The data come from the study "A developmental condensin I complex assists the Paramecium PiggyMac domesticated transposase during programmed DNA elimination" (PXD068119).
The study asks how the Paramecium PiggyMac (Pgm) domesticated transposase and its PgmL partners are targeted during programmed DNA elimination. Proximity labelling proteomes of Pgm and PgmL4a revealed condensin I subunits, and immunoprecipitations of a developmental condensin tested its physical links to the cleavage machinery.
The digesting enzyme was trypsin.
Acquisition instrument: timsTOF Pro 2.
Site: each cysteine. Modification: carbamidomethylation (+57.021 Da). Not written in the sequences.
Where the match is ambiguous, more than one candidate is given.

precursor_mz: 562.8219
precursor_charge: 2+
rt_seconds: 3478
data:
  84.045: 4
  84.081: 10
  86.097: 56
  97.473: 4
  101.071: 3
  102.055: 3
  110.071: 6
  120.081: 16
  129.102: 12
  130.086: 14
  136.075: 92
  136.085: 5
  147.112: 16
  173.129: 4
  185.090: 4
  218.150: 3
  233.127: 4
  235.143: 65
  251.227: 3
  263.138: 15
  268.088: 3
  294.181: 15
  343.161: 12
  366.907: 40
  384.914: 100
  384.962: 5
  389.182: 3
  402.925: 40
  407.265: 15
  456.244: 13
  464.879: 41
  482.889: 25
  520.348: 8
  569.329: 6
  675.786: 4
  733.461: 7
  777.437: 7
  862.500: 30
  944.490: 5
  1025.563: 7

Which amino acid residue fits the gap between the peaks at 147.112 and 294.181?
The step is 147.069; phenylalanine (F) has residue mass 147.068 and matches it.

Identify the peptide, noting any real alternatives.
* VYENVIIFK, 99%

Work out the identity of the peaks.
y1 147.112
y2 294.181
y3 407.265
y4 520.348
y6 733.461
y7 862.500
y8 1025.563
b2 263.138
y1-H2O 129.102
y1-NH3 130.086
a2 235.143
int. ENV 343.161
int. ENVI 456.244
Imm-E-H2O 84.045
Imm-K-NH3 84.081
Imm-L/I 86.097
Imm-E 102.055
Imm-F 120.081
Imm-Y 136.075